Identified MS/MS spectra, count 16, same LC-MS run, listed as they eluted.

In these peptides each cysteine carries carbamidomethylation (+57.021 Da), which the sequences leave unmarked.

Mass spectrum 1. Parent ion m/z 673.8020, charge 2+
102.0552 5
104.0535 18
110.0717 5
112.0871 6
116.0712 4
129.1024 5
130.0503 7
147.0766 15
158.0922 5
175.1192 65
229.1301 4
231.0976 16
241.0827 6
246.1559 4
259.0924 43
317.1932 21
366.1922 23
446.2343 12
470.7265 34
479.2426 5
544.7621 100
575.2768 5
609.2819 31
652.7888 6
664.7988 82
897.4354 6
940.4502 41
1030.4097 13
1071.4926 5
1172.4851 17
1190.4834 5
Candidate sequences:
1. EEMPEREEAAR, firm, 99%
Annotated peaks: 102.0552 [a1], 104.0535 [M immonium], 112.0871 [R-17 immonium], 158.0922 [y1-17], 175.1192 [y1], 229.1301 [y2-17], 231.0976 [a2], 241.0827 [b2-18], 246.1559 [y2], 259.0924 [b2], 317.1932 [y3], 366.1922 [y6^2], 446.2343 [y4], 470.7265 [y8-17^2], 479.2426 [y8^2], 544.7621 [y9^2], 575.2768 [y5], 609.2819 [y10^2], 664.7988 [precursor-18^2], 940.4502 [y8-17], 1030.4097 [b8], 1071.4926 [y9-17], 1172.4851 [b10]

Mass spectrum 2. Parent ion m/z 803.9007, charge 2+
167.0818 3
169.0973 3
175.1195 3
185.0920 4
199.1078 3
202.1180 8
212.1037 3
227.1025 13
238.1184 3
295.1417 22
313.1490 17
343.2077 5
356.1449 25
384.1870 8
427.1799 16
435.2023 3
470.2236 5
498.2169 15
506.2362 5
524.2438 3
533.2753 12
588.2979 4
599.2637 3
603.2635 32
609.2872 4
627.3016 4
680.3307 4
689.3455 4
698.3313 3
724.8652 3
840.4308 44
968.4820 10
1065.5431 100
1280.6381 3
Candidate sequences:
1. ASAPSQPGAPASGGGAPAR, good, 90%
Annotated peaks: 167.0818 [internal PS-18], 169.0973 [internal AP], 175.1195 [y1], 185.0920 [internal PS], 202.1180 [a3], 212.1037 [b3-18], 295.1417 [internal PSQ-18], 313.1490 [internal PSQ], 343.2077 [y3], 384.1870 [internal APSQ], 524.2438 [b6-18], 533.2753 [y13^2], 588.2979 [y14-18^2], 689.3455 [y16^2], 724.8652 [y17^2], 840.4308 [y10], 968.4820 [y12], 1065.5431 [y13], 1280.6381 [y15]

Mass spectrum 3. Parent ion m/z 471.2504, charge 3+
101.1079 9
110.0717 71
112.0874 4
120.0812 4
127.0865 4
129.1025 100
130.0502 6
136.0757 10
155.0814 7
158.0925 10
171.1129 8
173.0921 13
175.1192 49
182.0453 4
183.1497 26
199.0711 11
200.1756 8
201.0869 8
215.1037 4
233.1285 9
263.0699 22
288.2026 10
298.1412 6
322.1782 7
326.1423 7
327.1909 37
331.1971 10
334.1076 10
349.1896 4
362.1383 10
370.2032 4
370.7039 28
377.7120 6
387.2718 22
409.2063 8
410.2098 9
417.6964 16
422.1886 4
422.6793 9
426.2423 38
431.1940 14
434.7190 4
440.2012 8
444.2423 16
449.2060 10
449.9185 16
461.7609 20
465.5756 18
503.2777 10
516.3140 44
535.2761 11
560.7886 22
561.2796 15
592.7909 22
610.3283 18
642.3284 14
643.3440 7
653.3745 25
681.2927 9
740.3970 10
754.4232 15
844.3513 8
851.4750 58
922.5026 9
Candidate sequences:
1. KVDM[Oxidation]APTHEVLR, firm, 99%
Annotated peaks: 101.1079 [a1], 110.0717 [H immonium], 112.0874 [R-17 immonium], 158.0925 [y1-17], 175.1192 [y1], 200.1756 [a2], 215.1037 [internal VD], 263.0699 [internal DM[Oxidation]], 288.2026 [y2], 327.1909 [y5^2], 334.1076 [internal DM[Oxidation]A], 362.1383 [internal VDM[Oxidation]], 377.7120 [y6^2], 387.2718 [y3], 426.2423 [y7^2], 440.2012 [b8-17^2], 449.9185 [precursor-64^3], 461.7609 [y8^2], 465.5756 [precursor-17^3], 503.2777 [y9-64^2], 516.3140 [y4], 535.2761 [y9^2], 560.7886 [y10-64^2], 561.2796 [b5], 592.7909 [y10^2], 610.3283 [y11-64^2], 642.3284 [y11^2], 653.3745 [y5], 754.4232 [y6], 851.4750 [y7], 922.5026 [y8]

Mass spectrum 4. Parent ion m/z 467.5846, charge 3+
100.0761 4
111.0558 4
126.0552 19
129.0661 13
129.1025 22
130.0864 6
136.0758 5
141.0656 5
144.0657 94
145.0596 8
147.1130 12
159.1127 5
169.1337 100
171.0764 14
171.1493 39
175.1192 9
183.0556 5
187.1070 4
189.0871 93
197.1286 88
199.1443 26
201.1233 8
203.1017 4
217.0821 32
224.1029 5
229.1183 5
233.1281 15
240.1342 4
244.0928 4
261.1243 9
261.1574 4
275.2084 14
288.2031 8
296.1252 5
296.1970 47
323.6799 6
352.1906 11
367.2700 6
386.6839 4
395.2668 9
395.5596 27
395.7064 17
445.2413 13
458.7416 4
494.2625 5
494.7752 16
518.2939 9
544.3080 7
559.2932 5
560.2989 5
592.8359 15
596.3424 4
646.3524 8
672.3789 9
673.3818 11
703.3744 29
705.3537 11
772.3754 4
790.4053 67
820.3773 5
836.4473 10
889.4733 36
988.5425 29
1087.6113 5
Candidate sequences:
1. DTPVVVSGGANEKK, firm, 99%
Annotated peaks: 129.1025 [y1-18], 130.0864 [y1-17], 147.1130 [y1], 189.0871 [a2], 217.0821 [b2], 275.2084 [y2], 296.1252 [b3-18], 296.1970 [internal PVV], 323.6799 [y6^2], 352.1906 [y7^2], 395.2668 [internal PVVV], 395.5596 [y12^3], 395.7064 [y8^2], 445.2413 [y9^2], 494.2625 [b5-18], 494.7752 [y10^2], 518.2939 [y4], 544.3080 [y11^2], 592.8359 [y12^2], 646.3524 [y6], 703.3744 [y7], 790.4053 [y8], 889.4733 [y9], 988.5425 [y10], 1087.6113 [y11]

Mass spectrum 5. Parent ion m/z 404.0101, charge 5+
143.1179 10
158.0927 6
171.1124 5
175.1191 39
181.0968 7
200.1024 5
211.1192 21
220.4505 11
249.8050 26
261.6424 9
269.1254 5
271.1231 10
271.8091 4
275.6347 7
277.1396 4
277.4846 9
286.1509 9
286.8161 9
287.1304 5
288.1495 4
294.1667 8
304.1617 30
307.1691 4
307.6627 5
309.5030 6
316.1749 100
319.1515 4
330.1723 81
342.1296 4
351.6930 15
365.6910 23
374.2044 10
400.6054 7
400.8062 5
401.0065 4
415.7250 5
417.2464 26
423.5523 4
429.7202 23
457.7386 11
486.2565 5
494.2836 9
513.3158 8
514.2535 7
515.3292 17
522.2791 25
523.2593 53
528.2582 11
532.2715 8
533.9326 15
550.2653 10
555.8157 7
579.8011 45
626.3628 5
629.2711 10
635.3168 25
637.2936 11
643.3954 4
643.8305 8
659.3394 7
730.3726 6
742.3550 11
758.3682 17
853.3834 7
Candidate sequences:
1. HRVEHAQIMRPEDIER, firm, 99%
Annotated peaks: 158.0927 [y1-17], 175.1191 [y1], 200.1024 [internal AQ], 220.4505 [b5^3], 261.6424 [b4^2], 277.1396 [b2-17], 286.1509 [y2-18], 286.8161 [b7^3], 288.1495 [internal MR], 294.1667 [b2], 304.1617 [y2], 330.1723 [b5^2], 342.1296 [internal PED], 365.6910 [b6^2], 400.6054 [precursor-17^5], 400.8062 [precursor-17^5 iso1], 401.0065 [precursor-17^5 iso2], 417.2464 [y3], 429.7202 [b7^2], 457.7386 [y7^2], 494.2836 [a4], 522.2791 [b4], 523.2593 [y8^2], 532.2715 [y4], 533.9326 [b13^3], 579.8011 [y9^2], 635.3168 [y10-17^2], 643.8305 [y10^2], 659.3394 [b5], 730.3726 [b6], 758.3682 [y6]

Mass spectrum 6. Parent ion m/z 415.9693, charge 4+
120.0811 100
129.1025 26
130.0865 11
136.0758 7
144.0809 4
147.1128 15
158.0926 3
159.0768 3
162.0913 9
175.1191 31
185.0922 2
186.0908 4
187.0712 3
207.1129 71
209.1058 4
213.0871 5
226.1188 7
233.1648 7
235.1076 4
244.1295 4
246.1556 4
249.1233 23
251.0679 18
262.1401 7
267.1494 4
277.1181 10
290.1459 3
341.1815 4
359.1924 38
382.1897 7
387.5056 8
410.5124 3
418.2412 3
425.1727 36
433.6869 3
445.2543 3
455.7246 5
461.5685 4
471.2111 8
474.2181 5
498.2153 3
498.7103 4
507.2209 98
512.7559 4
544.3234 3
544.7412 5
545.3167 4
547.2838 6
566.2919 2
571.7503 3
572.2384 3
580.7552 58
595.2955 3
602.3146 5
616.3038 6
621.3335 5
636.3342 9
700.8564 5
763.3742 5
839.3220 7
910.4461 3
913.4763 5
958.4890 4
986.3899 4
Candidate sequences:
1. IFEANKDQLKDPDK, firm, 99%
Annotated peaks: 120.0811 [F immonium], 129.1025 [y1-18], 130.0865 [y1-17], 147.1128 [y1], 233.1648 [a2], 244.1295 [y2-18], 262.1401 [y2], 341.1815 [y3-18], 359.1924 [y3], 474.2181 [y4], 602.3146 [y5], 636.3342 [y11^2], 700.8564 [y12^2], 958.4890 [y8]

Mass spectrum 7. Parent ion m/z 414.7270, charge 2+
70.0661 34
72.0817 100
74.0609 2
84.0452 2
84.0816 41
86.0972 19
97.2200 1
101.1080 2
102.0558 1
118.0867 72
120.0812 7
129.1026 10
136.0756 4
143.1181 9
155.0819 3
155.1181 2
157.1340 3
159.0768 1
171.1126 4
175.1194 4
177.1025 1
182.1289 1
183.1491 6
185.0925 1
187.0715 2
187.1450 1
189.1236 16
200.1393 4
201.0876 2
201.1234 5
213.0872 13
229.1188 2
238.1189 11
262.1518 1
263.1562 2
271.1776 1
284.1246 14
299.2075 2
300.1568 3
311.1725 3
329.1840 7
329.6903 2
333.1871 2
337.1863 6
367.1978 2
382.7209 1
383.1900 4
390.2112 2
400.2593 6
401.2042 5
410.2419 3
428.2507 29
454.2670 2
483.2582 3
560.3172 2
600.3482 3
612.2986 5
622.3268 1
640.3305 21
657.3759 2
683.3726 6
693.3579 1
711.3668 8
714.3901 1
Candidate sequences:
1. KAEVPDAV, firm, 99%
Annotated peaks: 70.0661 [P immonium], 72.0817 [V immonium], 84.0452 [E-18 immonium], 84.0816 [K-17 immonium], 101.1080 [a1], 102.0558 [E immonium], 118.0867 [y1], 159.0768 [internal DA-28], 171.1126 [y2-18], 182.1289 [b2-18], 185.0925 [internal PD-28], 187.0715 [internal DA], 189.1236 [y2], 200.1393 [b2], 201.0876 [internal AE], 201.1234 [internal EV-28], 213.0872 [internal PD], 229.1188 [internal EV], 263.1562 [b5^2], 284.1246 [internal PDA], 300.1568 [internal AEV], 311.1725 [b3-18], 329.1840 [b3], 383.1900 [y4-18], 400.2593 [a4], 401.2042 [y4], 410.2419 [b4-18], 428.2507 [b4], 622.3268 [b6-18], 640.3305 [b6], 683.3726 [a7], 693.3579 [b7-18], 711.3668 [b7]

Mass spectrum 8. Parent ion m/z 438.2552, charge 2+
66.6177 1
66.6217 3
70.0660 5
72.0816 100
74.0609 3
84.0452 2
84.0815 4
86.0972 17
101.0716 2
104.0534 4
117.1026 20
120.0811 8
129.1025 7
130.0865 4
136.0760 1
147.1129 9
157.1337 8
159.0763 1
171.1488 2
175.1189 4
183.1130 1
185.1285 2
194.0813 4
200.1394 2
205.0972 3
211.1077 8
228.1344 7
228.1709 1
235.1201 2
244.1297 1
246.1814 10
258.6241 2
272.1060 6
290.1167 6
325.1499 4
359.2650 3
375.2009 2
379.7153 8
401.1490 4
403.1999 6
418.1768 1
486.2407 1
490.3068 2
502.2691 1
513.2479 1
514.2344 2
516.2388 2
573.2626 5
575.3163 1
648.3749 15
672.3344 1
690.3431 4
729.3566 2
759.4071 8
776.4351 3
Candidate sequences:
1. VQGTMIVK, firm, 99%
Annotated peaks: 72.0816 [V immonium], 74.0609 [T immonium], 84.0452 [Q-17 immonium], 84.0815 [K-17 immonium], 86.0972 [L/I immonium], 101.0716 [Q immonium], 104.0534 [M immonium], 129.1025 [y1-18], 130.0865 [y1-17], 147.1129 [y1], 159.0763 [internal GT], 200.1394 [a2], 211.1077 [b2-17], 228.1344 [b2], 228.1709 [y2-18], 246.1814 [y2], 272.1060 [internal GTM-18], 290.1167 [internal GTM], 359.2650 [y3], 379.7153 [y7-18^2], 403.1999 [internal GTMI], 418.1768 [internal QGTM], 490.3068 [y4], 648.3749 [y6], 759.4071 [y7-17], 776.4351 [y7]

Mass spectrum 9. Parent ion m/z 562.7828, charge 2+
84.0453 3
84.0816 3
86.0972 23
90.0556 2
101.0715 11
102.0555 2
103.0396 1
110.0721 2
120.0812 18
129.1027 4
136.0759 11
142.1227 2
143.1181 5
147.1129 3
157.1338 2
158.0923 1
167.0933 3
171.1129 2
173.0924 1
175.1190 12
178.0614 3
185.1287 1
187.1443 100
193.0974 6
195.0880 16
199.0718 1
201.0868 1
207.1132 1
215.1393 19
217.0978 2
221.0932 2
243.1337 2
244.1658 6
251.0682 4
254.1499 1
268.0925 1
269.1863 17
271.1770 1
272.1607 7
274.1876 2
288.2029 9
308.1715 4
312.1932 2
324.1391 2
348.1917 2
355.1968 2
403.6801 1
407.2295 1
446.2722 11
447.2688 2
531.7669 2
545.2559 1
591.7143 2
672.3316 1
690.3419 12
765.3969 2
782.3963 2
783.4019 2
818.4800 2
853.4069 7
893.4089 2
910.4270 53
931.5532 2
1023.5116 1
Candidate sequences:
1. TLGYEDSAIR, firm, 99%
Annotated peaks: 84.0453 [E-18 immonium], 86.0972 [L/I immonium], 102.0555 [E immonium], 136.0759 [Y immonium], 143.1181 [internal LG-28], 157.1338 [internal AI-28], 158.0923 [y1-17], 171.1129 [internal LG], 175.1190 [y1], 185.1287 [internal AI], 187.1443 [a2], 193.0974 [internal GY-28], 215.1393 [b2], 221.0932 [internal GY], 244.1658 [a3], 254.1499 [b3-18], 271.1770 [y2-17], 272.1607 [b3], 288.2029 [y2], 446.2722 [y4], 672.3316 [y6-18], 690.3419 [y6], 853.4069 [y7], 893.4089 [y8-17], 910.4270 [y8], 1023.5116 [y9]

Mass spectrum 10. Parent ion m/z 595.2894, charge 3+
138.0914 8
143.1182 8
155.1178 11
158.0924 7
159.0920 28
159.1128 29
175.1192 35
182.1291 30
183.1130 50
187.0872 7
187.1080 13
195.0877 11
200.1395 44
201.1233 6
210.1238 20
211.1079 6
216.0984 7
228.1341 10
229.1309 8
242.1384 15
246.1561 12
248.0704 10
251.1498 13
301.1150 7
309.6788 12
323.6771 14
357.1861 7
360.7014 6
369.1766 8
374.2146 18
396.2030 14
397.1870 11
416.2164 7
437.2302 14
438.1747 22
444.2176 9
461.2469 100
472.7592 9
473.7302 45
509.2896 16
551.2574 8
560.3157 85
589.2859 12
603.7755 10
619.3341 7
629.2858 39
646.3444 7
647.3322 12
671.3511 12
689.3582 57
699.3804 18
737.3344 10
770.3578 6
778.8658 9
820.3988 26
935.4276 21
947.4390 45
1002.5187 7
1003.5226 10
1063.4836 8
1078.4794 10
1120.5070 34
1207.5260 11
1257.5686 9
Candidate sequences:
1. QVWLHGQDMEVSQAR, firm, 99%
Annotated peaks: 158.0924 [y1-17], 159.0920 [W immonium], 159.1128 [internal VS-28], 175.1192 [y1], 187.1080 [internal VS], 195.0877 [internal HG], 200.1395 [a2], 210.1238 [b2-18], 211.1079 [b2-17], 216.0984 [internal SQ], 228.1341 [b2], 229.1309 [y2-17], 246.1561 [y2], 251.1498 [internal LH], 301.1150 [internal GQD], 323.6771 [b5-18^2], 357.1861 [y3-17], 374.2146 [y3], 396.2030 [b3-18], 397.1870 [b3-17], 416.2164 [b7-18^2], 437.2302 [internal WLH], 438.1747 [internal HGQD], 444.2176 [y4-17], 461.2469 [y4], 473.7302 [b8-18^2], 509.2896 [b4-18], 560.3157 [y5], 589.2859 [precursor-18^3], 603.7755 [b10-18^2], 629.2858 [y11^2], 646.3444 [b5-18], 647.3322 [b5-17], 671.3511 [y6-18], 689.3582 [y6], 770.3578 [y13-17^2], 778.8658 [y13^2], 820.3988 [y7], 935.4276 [y8], 947.4390 [b8-17], 1063.4836 [y9], 1078.4794 [b9-17], 1120.5070 [y10], 1207.5260 [b10-17], 1257.5686 [y11]

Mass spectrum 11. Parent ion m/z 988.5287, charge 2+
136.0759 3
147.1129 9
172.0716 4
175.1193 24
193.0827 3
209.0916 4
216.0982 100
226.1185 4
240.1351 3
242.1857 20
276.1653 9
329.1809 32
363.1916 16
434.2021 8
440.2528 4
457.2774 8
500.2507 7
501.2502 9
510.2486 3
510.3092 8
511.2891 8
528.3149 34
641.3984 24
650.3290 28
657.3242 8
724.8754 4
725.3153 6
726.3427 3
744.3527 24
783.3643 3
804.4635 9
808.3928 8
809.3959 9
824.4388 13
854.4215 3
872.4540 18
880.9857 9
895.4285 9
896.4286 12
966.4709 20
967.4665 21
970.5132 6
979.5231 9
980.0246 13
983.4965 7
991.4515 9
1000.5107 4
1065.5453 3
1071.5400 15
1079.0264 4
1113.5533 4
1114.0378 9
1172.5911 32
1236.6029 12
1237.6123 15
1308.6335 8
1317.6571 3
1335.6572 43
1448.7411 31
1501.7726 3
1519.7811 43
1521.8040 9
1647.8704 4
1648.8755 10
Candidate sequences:
1. TNLKALYTAQKSFFSEK, firm, 99%
Annotated peaks: 136.0759 [Y immonium], 147.1129 [y1], 216.0982 [b2], 242.1857 [internal LK], 329.1809 [b3], 363.1916 [y3], 440.2528 [b4-17], 457.2774 [b4], 510.3092 [b5-18], 511.2891 [b5-17], 528.3149 [b5], 641.3984 [b6], 657.3242 [y5], 724.8754 [y12^2], 726.3427 [y6-18], 744.3527 [y6], 804.4635 [b7], 824.4388 [y14^2], 872.4540 [y7], 880.9857 [y15^2], 979.5231 [precursor-18^2], 980.0246 [precursor-17^2], 1000.5107 [y8], 1071.5400 [y9], 1172.5911 [y10], 1317.6571 [y11-18], 1335.6572 [y11], 1448.7411 [y12], 1501.7726 [y13-18], 1519.7811 [y13], 1647.8704 [y14]

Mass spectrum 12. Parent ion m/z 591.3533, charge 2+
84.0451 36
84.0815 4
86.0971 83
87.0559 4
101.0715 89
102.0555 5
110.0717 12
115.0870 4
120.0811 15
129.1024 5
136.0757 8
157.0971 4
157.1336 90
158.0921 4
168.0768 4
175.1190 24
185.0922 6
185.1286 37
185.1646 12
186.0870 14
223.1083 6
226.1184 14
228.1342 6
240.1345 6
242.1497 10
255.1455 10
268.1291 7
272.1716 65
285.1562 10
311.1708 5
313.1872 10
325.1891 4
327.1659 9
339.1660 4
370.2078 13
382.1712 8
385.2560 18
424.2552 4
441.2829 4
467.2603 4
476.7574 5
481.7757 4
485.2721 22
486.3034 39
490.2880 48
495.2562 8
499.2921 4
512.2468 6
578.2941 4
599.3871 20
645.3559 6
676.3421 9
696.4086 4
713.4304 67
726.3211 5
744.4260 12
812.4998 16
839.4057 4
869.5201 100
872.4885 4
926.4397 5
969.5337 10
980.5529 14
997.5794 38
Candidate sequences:
1. ALQGVNLTIPR, firm, 99%
Annotated peaks: 84.0451 [Q-17 immonium], 86.0971 [L/I immonium], 87.0559 [N immonium], 101.0715 [Q immonium], 129.1024 [internal GV-28], 157.0971 [internal GV], 157.1336 [a2], 158.0921 [y1-17], 175.1190 [y1], 185.1286 [b2], 186.0870 [internal QG], 228.1342 [internal NL], 242.1497 [internal LQ], 255.1455 [y2-17], 272.1716 [y2], 285.1562 [internal QGV], 313.1872 [b3], 370.2078 [b4], 385.2560 [y3], 486.3034 [y4], 490.2880 [y9-18^2], 499.2921 [y9^2], 599.3871 [y5], 696.4086 [b7], 713.4304 [y6], 812.4998 [y7], 869.5201 [y8], 980.5529 [y9-17], 997.5794 [y9]

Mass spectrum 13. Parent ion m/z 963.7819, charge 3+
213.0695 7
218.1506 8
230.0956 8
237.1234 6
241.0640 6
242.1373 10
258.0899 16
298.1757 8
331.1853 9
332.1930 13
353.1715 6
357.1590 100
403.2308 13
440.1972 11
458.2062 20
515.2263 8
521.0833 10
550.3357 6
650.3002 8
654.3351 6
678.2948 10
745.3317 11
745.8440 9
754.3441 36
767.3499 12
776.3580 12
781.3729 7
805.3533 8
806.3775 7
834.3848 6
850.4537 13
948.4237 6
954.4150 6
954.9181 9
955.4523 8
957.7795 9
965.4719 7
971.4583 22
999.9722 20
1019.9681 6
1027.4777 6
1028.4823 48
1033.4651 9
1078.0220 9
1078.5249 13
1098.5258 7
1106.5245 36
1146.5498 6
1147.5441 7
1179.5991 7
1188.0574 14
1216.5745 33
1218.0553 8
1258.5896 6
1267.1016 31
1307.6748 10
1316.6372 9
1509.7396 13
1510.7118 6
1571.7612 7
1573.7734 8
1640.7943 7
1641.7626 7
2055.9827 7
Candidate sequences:
1. CPVTGYGVGGPGFMSDQTLDRYQANAK, firm, 99%
Annotated peaks: 218.1506 [y2], 230.0956 [a2], 258.0899 [b2], 298.1757 [internal PVT], 332.1930 [y3], 357.1590 [b3], 403.2308 [y4], 440.1972 [b4-18], 458.2062 [b4], 515.2263 [b5], 650.3002 [a6], 654.3351 [y11^2], 678.2948 [b6], 834.3848 [b8], 850.4537 [y7], 948.4237 [b10], 957.7795 [precursor-18^3], 965.4719 [y8], 971.4583 [y17^2], 999.9722 [y18^2], 1019.9681 [y19-17^2], 1027.4777 [b11-18], 1028.4823 [y19^2], 1078.0220 [y20^2], 1078.5249 [y20^2 iso1], 1106.5245 [y21^2], 1179.5991 [y10], 1188.0574 [y22^2], 1216.5745 [y23^2], 1258.5896 [y24-17^2], 1267.1016 [y24^2], 1307.6748 [y11], 1316.6372 [y25^2], 1509.7396 [y13], 1640.7943 [y14], 2055.9827 [y19]

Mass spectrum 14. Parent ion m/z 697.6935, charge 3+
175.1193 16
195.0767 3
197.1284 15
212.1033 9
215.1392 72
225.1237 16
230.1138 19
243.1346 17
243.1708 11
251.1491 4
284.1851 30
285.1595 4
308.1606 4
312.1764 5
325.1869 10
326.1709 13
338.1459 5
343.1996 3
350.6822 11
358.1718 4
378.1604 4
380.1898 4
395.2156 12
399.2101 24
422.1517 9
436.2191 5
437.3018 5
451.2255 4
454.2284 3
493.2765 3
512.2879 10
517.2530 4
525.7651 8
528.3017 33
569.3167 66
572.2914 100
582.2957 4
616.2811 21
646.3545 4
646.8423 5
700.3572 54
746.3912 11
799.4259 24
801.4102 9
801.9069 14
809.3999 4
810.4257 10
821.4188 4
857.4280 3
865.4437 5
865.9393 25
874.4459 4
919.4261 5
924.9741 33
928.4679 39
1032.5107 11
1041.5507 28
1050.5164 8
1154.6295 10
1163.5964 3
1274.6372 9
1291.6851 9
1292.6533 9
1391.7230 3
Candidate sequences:
1. ELTQQAEHLLEVMGLSHR, firm, 99%
Annotated peaks: 175.1193 [y1], 212.1033 [internal TQ-18], 215.1392 [a2], 225.1237 [b2-18], 230.1138 [internal TQ], 243.1346 [b2], 251.1491 [internal HL], 285.1595 [y5^2], 312.1764 [y2], 325.1869 [internal LTQ-18], 326.1709 [b3-18], 338.1459 [internal AEH], 343.1996 [internal LTQ], 350.6822 [y6^2], 358.1718 [internal TQQ], 399.2101 [y3], 454.2284 [b4-18], 493.2765 [internal EHLL], 512.2879 [y4], 517.2530 [b9-17^2], 525.7651 [b9^2], 569.3167 [y5], 582.2957 [b10^2], 646.3545 [y11^2], 700.3572 [y6], 746.3912 [y13^2], 799.4259 [y7], 801.4102 [y14-18^2], 801.9069 [y14-17^2], 810.4257 [y14^2], 865.4437 [y15-18^2], 865.9393 [y15-17^2], 874.4459 [y15^2], 919.4261 [b8-18], 924.9741 [y16^2], 928.4679 [y8], 1032.5107 [b9-18], 1041.5507 [y9], 1050.5164 [b9], 1154.6295 [y10], 1163.5964 [b10], 1274.6372 [b11-18], 1291.6851 [y11], 1292.6533 [b11], 1391.7230 [b12]

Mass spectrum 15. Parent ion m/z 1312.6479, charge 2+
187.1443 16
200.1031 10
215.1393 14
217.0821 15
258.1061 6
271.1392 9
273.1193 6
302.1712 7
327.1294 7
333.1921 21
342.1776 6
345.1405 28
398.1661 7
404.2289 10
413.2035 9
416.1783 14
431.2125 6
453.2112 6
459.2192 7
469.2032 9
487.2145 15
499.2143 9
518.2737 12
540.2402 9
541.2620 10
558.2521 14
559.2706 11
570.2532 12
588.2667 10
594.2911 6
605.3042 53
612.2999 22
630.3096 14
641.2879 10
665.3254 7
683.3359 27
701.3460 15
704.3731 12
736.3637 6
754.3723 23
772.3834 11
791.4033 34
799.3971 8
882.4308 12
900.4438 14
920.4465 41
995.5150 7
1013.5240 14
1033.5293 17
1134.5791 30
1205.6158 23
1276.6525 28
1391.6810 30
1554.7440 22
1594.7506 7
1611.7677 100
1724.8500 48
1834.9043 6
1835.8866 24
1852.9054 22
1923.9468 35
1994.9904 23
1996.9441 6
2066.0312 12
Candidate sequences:
1. TISEQAAAQLGYDAATIESVSNAWK, firm, 99%
Annotated peaks: 187.1443 [a2], 200.1031 [internal QA], 215.1393 [b2], 217.0821 [internal SE], 258.1061 [internal EQ], 271.1392 [internal QAA], 273.1193 [internal SNA], 302.1712 [b3], 327.1294 [internal SEQ-18], 333.1921 [y2], 342.1776 [internal QAAA], 345.1405 [internal SEQ], 404.2289 [y3], 413.2035 [b4-18], 416.1783 [internal SEQA], 431.2125 [b4], 518.2737 [y4], 541.2620 [b5-18], 559.2706 [b5], 605.3042 [y5], 612.2999 [b6-18], 630.3096 [b6], 683.3359 [b7-18], 701.3460 [b7], 704.3731 [y6], 754.3723 [b8-18], 772.3834 [b8], 791.4033 [y7], 882.4308 [b9-18], 900.4438 [b9], 920.4465 [y8], 995.5150 [b10-18], 1013.5240 [b10], 1033.5293 [y9], 1134.5791 [y10], 1205.6158 [y11], 1276.6525 [y12], 1391.6810 [y13], 1554.7440 [y14], 1594.7506 [y15-17], 1611.7677 [y15], 1724.8500 [y16], 1834.9043 [y17-18], 1835.8866 [y17-17], 1852.9054 [y17], 1923.9468 [y18], 1994.9904 [y19], 2066.0312 [y20]

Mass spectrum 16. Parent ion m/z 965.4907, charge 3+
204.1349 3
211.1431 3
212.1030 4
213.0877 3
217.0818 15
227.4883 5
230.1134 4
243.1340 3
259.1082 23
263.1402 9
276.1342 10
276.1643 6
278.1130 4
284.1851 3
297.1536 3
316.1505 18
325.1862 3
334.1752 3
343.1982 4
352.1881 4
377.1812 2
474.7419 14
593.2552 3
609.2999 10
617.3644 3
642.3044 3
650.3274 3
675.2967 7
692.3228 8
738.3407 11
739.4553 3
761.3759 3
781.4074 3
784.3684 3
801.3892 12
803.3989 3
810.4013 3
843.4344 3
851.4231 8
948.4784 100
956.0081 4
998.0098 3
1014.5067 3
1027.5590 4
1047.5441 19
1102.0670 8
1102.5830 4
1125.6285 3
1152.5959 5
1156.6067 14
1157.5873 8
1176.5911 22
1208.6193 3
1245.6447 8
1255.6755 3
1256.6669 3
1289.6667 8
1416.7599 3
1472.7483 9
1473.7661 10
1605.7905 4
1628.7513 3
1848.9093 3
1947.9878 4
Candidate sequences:
1. TDVYNVPIHGPPSDLIEVPLESFAER, good, 90%
Annotated peaks: 211.1431 [internal PI], 217.0818 [b2], 243.1340 [internal IE], 263.1402 [internal VY], 278.1130 [internal YN], 316.1505 [b3], 377.1812 [internal VYN], 474.7419 [y8^2], 593.2552 [b5], 609.2999 [y5], 675.2967 [b6-17], 692.3228 [b6], 738.3407 [y6], 803.3989 [b15^2], 851.4231 [y7], 948.4784 [y8], 1047.5441 [y9], 1102.0670 [y20^2], 1176.5911 [y10], 1208.6193 [y22^2], 1289.6667 [y11], 1605.7905 [b15]

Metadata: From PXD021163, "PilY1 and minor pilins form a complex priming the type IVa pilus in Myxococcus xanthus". This sample is of Myxococcus xanthus DK 1622 origin. Sample details: strain: DK1622 derivative. Enzyme used for proteolysis: trypsin. The experiment used Q Exactive as its mass spectrometer.